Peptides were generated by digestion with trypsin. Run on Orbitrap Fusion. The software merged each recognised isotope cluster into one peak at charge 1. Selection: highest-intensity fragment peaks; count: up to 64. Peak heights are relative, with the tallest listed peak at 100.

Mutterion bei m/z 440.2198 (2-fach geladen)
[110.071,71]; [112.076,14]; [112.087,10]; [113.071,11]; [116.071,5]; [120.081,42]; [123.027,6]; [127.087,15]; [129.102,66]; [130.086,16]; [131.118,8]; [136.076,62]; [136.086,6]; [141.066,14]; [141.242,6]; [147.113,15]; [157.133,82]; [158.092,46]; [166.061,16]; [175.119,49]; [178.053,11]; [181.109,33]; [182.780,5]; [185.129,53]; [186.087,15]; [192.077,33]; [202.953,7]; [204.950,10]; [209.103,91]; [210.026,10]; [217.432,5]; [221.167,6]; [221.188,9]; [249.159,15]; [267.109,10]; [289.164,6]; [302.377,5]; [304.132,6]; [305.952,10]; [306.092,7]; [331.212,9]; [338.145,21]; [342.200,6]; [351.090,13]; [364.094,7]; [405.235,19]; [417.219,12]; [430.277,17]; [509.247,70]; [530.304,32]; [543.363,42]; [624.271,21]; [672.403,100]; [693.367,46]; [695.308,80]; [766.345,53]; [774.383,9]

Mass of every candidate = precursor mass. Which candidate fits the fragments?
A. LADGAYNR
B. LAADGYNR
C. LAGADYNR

It's B: LAADGYNR.

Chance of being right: 0.99
Labelled peaks: 112.087 R-NH3 immonium, 136.076 Y immonium, 157.133 a2, 158.092 y1-NH3, 175.119 y1, 185.129 b2, 289.164 y2, 304.132 y5-NH3 2+, 509.247 y4, 624.271 y5, 695.308 y6, 766.345 y7